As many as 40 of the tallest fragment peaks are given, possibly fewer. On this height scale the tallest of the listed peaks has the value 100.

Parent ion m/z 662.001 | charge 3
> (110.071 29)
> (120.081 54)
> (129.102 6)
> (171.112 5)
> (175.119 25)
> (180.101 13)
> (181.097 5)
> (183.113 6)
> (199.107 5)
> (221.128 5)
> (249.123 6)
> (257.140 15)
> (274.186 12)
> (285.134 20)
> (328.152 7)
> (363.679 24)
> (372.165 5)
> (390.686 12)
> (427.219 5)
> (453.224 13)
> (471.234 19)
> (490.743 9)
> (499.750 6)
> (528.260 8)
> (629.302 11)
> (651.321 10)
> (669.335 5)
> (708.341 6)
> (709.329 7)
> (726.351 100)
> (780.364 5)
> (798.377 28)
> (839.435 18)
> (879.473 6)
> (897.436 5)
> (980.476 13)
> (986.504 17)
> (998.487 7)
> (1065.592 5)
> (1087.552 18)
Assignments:
175.119 → y1 +R
629.302 → y5
726.351 → y6 +P
363.679 → y6^2+
839.435 → y7 +L
986.504 → y8 +F
1087.552 → y9 +T
285.134 → b2 +HF
372.165 → b3 +S
471.234 → b4 +V
669.335 → b6 +PT
798.377 → b7 +E
998.487 → b9 +VT
499.750 → b9^2+
708.341 → y6-18
709.329 → y6-17
453.224 → b4-18
651.321 → b6-18
780.364 → b7-18
390.686 → b7-18^2+
980.476 → b9-18
490.743 → b9-18^2+
257.140 → a2
171.112 → internal PT-28
181.097 → internal PT-18
199.107 → internal PT
221.128 → internal TF-28
249.123 → internal TF
328.152 → internal PTE
427.219 → internal VPTE
110.071 → Imm-H
120.081 → Imm-F
Leading candidate: HFSVPTEVTFLPTHTDR
Confidence: 99%
Monoisotopic mass: 1982.9850 Da; Backbone bonds with an ion: 11 of 16; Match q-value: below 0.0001; Neutral mass: 1982.981 Da; Order not shown by the fragments: H1-F2, P5-T6, T13-D16

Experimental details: Protease: trypsin. Recorded with HCD fragmentation (instrument: Q Exactive).